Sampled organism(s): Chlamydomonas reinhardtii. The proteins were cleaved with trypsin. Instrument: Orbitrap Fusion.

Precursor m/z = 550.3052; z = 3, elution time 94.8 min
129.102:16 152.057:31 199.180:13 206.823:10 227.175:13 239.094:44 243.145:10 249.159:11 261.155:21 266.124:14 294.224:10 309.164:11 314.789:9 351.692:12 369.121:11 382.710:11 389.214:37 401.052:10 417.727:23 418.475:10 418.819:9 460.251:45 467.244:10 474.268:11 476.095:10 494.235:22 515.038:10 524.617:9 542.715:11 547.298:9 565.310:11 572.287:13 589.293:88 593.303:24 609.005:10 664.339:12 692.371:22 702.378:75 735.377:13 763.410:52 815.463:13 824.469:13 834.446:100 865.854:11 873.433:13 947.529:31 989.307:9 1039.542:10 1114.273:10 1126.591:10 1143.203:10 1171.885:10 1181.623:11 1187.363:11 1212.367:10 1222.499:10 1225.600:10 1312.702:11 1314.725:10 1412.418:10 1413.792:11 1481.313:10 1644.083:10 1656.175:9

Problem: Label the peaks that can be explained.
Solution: 261.155 (y2), 389.214 (y4), 460.251 (y5), 589.293 (y6), 702.378 (y7), 351.692 (y7^2+), 815.463 (y8), 266.124 (b3), 494.235 (b5), 593.303 (b6), 692.371 (b7), 763.410 (b8), 834.446 (b9), 417.727 (b9^2+), 947.529 (b10), 474.268 (b10^2+), 129.102 (y1-H2O), 243.145 (y2-H2O), 565.310 (a6), 199.180 (internal-LL-CO), 227.175 (internal-LL)

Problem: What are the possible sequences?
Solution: AGHVEVVAALLEAGANK, 99%